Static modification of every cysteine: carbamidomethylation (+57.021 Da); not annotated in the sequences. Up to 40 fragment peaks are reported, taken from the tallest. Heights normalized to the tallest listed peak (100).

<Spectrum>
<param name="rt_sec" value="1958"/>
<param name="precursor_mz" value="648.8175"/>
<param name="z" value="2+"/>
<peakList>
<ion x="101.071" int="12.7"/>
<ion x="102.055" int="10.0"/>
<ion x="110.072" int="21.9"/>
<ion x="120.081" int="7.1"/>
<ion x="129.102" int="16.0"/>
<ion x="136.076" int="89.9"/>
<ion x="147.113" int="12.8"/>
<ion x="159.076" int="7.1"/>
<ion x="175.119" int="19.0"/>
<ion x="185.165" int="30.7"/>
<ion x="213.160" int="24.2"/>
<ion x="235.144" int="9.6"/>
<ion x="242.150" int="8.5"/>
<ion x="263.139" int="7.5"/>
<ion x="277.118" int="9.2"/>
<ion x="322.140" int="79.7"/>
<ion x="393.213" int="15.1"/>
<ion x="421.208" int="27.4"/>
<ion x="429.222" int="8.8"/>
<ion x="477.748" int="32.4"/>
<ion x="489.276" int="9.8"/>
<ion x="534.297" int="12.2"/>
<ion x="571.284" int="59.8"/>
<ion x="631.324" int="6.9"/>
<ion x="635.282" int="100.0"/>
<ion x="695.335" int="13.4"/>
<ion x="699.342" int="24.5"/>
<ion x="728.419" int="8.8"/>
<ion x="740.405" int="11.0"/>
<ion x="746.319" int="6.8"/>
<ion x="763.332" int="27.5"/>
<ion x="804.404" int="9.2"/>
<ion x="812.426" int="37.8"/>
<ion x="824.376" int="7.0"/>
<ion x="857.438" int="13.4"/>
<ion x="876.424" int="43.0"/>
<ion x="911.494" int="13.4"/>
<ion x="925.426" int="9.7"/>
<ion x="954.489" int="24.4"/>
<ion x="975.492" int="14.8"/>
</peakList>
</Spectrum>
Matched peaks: Imm-Q (101.071), Imm-E (102.055), Imm-Y (136.076), b2 (159.076), y1 (175.119), int(VL-CO) (185.165), int(VL) (213.160), int(YV-CO) (235.144), int(LQ) (242.150), int(YV) (263.139), b3 (322.140), a4 (393.213), b4 (421.208), b5 (534.297), y5-CH4SO (571.284), y5 (635.282), y6-CH4SO (699.342), y6-NH3 (746.319), y7-CH4SO (812.426), y7 (876.424), y8-CH4SO (911.494)
Matches:
1. TGYVLQPESM[Oxidation]R (confidence 99%)
Calculated monoisotopic mass: 1295.6180 Da; Precursor mass error: +1.9 ppm; Bond coverage: 6 of 10; Protein: 1-phosphatidylinositol 4,5-bisphosphate phosphodiesterase gamma-2 (Plcg2, Q8CIH5); Taxon: Mus musculus; Order not shown by the fragments: T1-G2, P7-M10

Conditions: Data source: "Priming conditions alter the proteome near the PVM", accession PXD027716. This one is from Mus musculus. Sample details: strain: T. gondii ME49 expressing GFP and luciferase; material: bone marrow-derived dendritic cells; treatment: Toxoplasma gondii infection; time: 2 h post-infection. Protease for the digest: trypsin. How were the spectra acquired? On Q Exactive HF, using HCD.